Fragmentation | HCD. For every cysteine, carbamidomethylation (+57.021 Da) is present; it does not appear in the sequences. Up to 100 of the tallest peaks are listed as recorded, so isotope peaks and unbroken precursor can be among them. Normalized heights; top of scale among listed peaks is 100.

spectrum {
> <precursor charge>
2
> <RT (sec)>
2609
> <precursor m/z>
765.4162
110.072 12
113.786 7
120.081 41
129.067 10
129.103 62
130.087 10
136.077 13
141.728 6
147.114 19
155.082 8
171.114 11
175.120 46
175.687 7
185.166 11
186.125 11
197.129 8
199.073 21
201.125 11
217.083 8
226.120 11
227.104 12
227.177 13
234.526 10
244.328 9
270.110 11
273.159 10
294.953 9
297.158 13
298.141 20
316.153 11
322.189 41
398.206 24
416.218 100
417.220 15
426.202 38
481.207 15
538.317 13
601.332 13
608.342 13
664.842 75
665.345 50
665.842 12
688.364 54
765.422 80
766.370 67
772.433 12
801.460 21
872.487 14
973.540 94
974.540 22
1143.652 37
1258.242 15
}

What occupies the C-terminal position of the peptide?
That is lysine (K).

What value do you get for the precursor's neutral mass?
Take the m/z, subtract 1.00728, multiply what remains by 2, and you get 1528.818 Da.

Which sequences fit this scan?
ESVAGITAISGKPGDK
How sure: near certain, 99%

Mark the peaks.
129.067 [internal AG], 129.103 [y1-H2O], 130.087 [y1-NH3], 147.114 [y1], 155.082 [internal PG], 171.114 [internal VA], 186.125 [internal GK], 199.073 [b2-H2O], 201.125 [internal IS], 217.083 [b2], 270.110 [internal PGD], 273.159 [internal SGK], 298.141 [b3-H2O], 316.153 [b3], 398.206 [y4-H2O], 416.218 [y4], 417.220 [y4 isotope], 426.202 [b5-H2O], 601.332 [y6], 688.364 [y7], 765.422 [precursor++], 801.460 [y8], 872.487 [y9], 973.540 [y10], 974.540 [y10 isotope], 1143.652 [y12]